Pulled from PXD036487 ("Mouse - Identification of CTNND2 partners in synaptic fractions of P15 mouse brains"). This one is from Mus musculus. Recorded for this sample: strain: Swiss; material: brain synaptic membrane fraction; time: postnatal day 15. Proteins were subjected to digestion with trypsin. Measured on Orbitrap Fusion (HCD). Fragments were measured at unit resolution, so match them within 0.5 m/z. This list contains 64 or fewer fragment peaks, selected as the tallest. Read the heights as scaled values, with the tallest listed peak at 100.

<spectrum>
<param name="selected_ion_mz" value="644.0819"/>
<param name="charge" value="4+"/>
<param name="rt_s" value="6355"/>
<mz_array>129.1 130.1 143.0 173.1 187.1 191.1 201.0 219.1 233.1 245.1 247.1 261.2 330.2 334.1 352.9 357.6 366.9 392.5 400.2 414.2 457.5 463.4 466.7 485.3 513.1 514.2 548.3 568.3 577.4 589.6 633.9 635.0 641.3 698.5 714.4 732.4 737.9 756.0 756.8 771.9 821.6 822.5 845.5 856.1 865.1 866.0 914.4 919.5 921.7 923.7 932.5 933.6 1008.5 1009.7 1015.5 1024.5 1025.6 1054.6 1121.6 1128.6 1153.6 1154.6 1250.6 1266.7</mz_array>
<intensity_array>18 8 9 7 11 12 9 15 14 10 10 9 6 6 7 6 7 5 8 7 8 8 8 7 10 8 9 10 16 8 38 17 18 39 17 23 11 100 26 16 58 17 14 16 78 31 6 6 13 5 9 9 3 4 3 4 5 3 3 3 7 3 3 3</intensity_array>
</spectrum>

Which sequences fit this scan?
FLKELTLSMDELEENFRSMLK - very high

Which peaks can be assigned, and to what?
- y(12)^2+, 756.0
- y(14)^2+, 865.1
- y(13)^2+, 821.6
- y(11)^2+, 698.5
- y(10)^2+, 633.9
- b(6), 732.4
- y(1)-H2O, 129.1
- b(6)-H2O, 714.4
- y(19)^3+, 771.9
- y(14)-H2O^2+, 856.1
- y(9)^2+ or y(14)^3+, 577.4
- a(2), 233.1
- b(7), 845.5
- y(15)^2+, 921.7
- y(8)^2+, 513.1
- b(8), 932.5
- y(13)^3+, 548.3
- b(2), 261.2
- b(8)^2+, 466.7
- y(9), 1153.6
- b(6)^2+, 366.9
- b(8)-H2O, 914.4
- y(8), 1024.5
- y(10), 1266.7
- y(9) 13C, 1154.6

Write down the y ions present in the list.
y8, y9, y10, y11, y12, y13, y14, y15 and y19.

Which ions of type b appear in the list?
b2, b6, b7 and b8.

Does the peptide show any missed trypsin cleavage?
2 (after K3 and R17).